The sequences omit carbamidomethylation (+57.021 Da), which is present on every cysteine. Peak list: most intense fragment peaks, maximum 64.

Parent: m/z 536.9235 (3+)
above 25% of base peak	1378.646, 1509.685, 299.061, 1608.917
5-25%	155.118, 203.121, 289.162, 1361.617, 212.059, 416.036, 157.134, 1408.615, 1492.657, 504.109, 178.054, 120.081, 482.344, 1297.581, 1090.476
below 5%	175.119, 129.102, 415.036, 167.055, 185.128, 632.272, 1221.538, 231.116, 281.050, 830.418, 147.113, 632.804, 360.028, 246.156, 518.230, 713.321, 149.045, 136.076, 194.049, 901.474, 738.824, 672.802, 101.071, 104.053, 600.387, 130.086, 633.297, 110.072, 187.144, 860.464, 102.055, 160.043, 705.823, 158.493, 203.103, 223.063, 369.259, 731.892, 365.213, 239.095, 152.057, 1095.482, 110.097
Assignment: VMNSRLEFNNDNR
Confidence in the match: very high
Chemical formula: C65H105N23O23S
Calculated monoisotopic mass: 1607.7474 Da
Precursor error: +0.8 ppm
Share of listed intensity explained: 52%
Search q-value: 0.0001
Source protein: Pyruvate kinase I (pykF, P0AD62)
Location: 338-350
Order not fixed by the main ion series: S4-E7, N10-D11
Labelled peaks:
* 102.055 = Imm-E
* 104.053 = Imm-M
* 120.081 = Imm-F
* 175.119 = y1
* 203.121 = a2
* 231.116 = b2
* 289.162 = y2
* 518.230 = y4
* 632.272 = y5
* 632.804 = y10^2+
* 830.418 = b7
* 1361.617 = y11-NH3
* 1378.646 = y11
* 1492.657 = y12-NH3
* 1509.685 = y12

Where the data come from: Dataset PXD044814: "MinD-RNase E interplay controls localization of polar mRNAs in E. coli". Material from Escherichia coli was analysed. Sample conditions: strain: chi1488 (minicell-producing); material: minicells (cell poles); extract: anti-GFP pull-down of MS2-GFP-bound RNA, on-bead tryptic digest. For digestion, trypsin was used. The spectra were recorded on Q Exactive Plus. The software merged each recognised isotope cluster into one peak at charge 1.